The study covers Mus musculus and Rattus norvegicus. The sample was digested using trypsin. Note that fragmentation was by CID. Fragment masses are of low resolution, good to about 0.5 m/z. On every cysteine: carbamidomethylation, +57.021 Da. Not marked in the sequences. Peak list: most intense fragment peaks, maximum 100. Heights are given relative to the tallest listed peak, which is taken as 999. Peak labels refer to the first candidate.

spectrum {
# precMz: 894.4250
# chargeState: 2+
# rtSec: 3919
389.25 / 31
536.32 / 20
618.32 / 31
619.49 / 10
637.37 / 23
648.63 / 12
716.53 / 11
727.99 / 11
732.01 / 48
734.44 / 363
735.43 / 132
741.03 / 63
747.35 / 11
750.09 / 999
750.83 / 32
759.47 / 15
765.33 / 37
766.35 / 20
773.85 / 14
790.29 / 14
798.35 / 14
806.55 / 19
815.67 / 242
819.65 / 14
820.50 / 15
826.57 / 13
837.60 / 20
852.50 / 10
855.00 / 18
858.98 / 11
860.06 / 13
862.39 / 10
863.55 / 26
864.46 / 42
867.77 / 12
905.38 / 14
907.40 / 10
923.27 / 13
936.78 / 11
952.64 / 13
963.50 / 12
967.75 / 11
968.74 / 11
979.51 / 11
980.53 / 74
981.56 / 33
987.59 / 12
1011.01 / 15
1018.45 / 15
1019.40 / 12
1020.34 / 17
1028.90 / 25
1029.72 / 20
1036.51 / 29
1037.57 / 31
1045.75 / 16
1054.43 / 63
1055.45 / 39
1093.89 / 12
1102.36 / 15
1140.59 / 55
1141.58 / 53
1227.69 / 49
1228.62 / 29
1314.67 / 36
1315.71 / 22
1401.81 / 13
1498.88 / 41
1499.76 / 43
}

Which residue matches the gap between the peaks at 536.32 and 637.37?
Spacing 101.05 -> threonine (T), residue mass 101.05.

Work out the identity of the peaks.
389.25 [y3], 536.32 [y4], 637.37 [y5], 734.44 [y6], 980.53 [y8], 1140.59 [y9], 1227.69 [y10], 1314.67 [y11], 1498.88 [y13], 750.09 [y13++], 815.67 [y14++], 1054.43 [b10], 863.55 [y7-H2O], 864.46 [y7-NH3], 741.03 [y13-H2O++], 1036.51 [b10-H2O], 735.43 [y6 isotope], 981.56 [y8 isotope], 1055.45 [b10 isotope], 1228.62 [y10 isotope], 1315.71 [y11 isotope], 1499.76 [y13 isotope]

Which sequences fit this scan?
  SAMPSSSCVFPTFTLR 0.99

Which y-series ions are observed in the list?
y3, y4, y5, y6, y8, y9, y10, y11, y13 and y14.

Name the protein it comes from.
Rho GTPase-activating protein 39 (Arhgap39, P59281, Mus musculus), residues 664 to 679.